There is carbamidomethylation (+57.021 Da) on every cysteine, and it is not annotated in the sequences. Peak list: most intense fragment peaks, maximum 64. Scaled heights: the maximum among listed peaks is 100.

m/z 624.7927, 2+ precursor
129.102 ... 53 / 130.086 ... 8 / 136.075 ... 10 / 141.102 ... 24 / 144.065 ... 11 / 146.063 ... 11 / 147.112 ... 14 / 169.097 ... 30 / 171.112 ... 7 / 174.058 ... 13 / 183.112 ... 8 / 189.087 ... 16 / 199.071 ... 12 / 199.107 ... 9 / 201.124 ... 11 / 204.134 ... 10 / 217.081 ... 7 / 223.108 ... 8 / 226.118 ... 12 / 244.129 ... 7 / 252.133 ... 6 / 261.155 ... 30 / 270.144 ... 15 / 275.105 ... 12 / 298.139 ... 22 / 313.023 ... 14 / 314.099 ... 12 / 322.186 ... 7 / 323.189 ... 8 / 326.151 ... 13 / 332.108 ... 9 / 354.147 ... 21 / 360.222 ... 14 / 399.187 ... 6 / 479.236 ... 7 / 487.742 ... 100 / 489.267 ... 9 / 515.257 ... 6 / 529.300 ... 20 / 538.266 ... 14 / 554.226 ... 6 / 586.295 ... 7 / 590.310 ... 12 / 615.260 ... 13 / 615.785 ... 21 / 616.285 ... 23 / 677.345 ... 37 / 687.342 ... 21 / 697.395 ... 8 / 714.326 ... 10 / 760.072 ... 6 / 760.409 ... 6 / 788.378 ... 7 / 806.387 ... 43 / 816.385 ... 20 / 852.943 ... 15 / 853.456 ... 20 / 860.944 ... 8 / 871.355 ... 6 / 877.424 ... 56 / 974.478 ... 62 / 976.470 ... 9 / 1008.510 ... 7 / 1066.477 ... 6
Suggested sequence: (ac)-MTPAESTEVNK (0.99)
Formula: C51H85N13O21S
Matched intensity: 71%
Precursor neutral mass: 1247.571 Da
Fragment annotation:
mz,ion
147.112,y1
261.155,y2
360.222,y3
489.267,y4
590.310,y5
677.345,y6
806.387,y7
877.424,y8
974.478,y9
487.742,y9(2+)
538.266,y10(2+)
174.058,b1
275.105,b2
129.102,y1-18
130.086,y1-17
244.129,y2-17
788.378,y7-18
354.147,b3-18
554.226,b5-18
871.355,b8-18
146.063,a1
615.785,parent-18(2+)
141.102,internal PA-28
169.097,internal PA
171.112,internal TP-28
189.087,internal ST
199.071,internal ES-18
199.107,internal TP
217.081,internal ES
252.133,internal TPA-18
270.144,internal TPA
298.139,internal PAE
399.187,internal TPAE
615.260,internal PAESTE
616.285,parent-18(2+) 13C

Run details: Organism of origin: Homo sapiens. The data were collected using HCD fragmentation.